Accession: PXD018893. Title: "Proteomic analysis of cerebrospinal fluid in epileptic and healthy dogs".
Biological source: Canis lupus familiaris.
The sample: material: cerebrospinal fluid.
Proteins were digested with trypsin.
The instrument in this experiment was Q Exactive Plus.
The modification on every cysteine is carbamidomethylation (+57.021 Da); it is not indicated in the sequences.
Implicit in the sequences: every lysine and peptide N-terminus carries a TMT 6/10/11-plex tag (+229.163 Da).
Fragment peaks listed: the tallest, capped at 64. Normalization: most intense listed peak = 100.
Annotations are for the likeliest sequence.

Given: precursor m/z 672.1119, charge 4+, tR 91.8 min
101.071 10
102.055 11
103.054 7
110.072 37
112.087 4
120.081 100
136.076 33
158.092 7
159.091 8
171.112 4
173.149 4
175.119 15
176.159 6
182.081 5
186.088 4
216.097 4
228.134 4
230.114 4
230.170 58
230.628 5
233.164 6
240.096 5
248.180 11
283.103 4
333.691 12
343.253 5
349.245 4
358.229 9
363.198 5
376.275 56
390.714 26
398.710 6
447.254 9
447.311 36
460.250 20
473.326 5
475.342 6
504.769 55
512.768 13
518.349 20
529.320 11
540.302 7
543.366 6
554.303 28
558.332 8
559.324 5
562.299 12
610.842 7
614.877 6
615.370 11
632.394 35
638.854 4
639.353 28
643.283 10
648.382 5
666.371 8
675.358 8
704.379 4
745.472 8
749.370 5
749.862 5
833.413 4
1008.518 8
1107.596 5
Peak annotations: nothing assigned
Assignment: none found